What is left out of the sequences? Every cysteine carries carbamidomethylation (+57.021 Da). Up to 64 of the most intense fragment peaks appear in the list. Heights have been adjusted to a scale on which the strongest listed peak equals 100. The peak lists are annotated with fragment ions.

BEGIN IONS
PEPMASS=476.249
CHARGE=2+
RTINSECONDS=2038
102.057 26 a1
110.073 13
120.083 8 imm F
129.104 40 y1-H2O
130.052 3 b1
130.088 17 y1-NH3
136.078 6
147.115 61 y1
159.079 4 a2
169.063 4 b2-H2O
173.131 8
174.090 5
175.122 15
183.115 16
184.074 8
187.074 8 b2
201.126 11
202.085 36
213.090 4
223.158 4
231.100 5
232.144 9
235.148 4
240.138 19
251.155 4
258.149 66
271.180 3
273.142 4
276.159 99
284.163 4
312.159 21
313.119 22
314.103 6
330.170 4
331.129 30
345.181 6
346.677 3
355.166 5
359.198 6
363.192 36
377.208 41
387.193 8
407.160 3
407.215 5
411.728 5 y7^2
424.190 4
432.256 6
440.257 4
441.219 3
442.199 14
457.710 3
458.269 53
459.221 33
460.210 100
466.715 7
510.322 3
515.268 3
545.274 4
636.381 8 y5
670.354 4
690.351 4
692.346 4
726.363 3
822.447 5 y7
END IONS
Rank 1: [+42.0106]-SGEFDKVK, probability 95%
Molecular formula: C42H66N10O15
Calculated mass: 950.4709 Da
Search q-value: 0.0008
Protein match: CsbD family protein (csbD, A0A291BYV3)
Protein positions: 2-9
Residues whose order the peaks leave open: F4-V7

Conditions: Digestion: trypsin. How were the spectra acquired? On Q Exactive HF-X, using HCD.